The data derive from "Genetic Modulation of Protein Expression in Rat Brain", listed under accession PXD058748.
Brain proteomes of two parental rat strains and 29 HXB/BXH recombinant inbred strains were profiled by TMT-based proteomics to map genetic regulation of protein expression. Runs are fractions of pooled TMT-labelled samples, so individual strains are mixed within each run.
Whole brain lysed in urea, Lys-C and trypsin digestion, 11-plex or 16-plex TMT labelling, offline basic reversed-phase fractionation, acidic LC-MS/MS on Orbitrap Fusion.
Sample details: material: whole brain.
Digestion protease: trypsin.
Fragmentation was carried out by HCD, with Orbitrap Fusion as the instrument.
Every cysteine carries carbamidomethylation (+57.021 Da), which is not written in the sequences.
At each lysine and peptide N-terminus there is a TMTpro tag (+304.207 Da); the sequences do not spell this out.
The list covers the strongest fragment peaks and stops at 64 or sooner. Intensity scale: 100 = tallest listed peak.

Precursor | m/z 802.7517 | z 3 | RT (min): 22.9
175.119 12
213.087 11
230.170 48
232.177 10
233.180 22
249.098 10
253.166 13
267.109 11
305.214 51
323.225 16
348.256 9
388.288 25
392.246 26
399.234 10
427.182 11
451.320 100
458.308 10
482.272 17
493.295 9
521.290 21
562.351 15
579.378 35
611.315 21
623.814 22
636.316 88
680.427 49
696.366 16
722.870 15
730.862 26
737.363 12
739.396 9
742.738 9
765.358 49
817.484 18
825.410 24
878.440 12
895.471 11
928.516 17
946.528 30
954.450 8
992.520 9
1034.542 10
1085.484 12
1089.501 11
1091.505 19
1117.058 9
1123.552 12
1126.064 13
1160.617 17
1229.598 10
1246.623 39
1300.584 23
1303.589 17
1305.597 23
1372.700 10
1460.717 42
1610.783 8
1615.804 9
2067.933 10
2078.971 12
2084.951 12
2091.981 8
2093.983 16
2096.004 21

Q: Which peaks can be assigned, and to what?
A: 213.09 = internal PD, 249.10 = internal EH-H2O, 267.11 = internal EH, 305.21 = cleaved tag, 392.25 = b1, 399.23 = internal ELR, 427.18 = internal PDVD, 451.32 = y1, 482.27 = internal LRPD, 493.30 = a2, 521.29 = b2, 562.35 = y2-NH3, 579.38 = y2, 623.81 = b8^2, 636.32 = b3, 680.43 = y3, 730.86 = b10^2, 737.36 = a4, 765.36 = b4, 817.48 = y4, 878.44 = b5, 928.52 = y5-H2O, 946.53 = y5, 1034.54 = b6, 1160.62 = y7, 1229.60 = b8-NH3, 1246.62 = b8, 1372.70 = y9, 1460.72 = b10

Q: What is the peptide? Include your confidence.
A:
- SEDELRPDVDEHTQK (prob. 99%)

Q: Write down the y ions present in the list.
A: y1, y2, y3, y4, y5, y7 and y9.

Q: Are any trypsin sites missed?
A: No, none.

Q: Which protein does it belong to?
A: RALBP1 associated Eps domain containing 1 (Reps1, A0ABK0LDV5), residues 709 to 723.